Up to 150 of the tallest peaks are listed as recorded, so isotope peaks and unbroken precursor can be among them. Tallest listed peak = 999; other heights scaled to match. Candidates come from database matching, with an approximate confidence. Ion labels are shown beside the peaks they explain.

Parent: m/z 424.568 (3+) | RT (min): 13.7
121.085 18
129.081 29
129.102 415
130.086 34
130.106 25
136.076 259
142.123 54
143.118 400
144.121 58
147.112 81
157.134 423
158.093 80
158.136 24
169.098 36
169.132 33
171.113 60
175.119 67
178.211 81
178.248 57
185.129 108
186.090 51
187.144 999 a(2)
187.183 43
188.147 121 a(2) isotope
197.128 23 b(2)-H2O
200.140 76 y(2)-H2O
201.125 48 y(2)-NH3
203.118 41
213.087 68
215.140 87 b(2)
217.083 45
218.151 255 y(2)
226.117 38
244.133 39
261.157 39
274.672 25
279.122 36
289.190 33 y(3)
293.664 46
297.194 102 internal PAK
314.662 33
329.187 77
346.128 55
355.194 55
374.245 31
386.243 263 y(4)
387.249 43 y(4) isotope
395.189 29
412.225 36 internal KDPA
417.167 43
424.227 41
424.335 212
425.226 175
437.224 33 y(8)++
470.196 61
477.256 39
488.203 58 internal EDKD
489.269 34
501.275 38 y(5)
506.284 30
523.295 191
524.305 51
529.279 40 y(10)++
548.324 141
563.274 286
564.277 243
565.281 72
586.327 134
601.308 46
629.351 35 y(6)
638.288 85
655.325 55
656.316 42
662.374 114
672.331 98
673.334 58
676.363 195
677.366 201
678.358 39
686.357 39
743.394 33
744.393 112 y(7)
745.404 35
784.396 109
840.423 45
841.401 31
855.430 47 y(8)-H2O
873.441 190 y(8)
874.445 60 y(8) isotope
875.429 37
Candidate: TIAIEDKDPAKA
Assignment confidence: 99%
PTMs: none | Cleavages seen: 8 of 11

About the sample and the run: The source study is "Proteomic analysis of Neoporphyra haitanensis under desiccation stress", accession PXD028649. Taxon: Pyropia haitanensis. Sample details: material: thalli; treatment: hydrated (control). The proteins were cleaved with trypsin. Mass spectrometer: Orbitrap Fusion Lumos. Fragmentation method: HCD.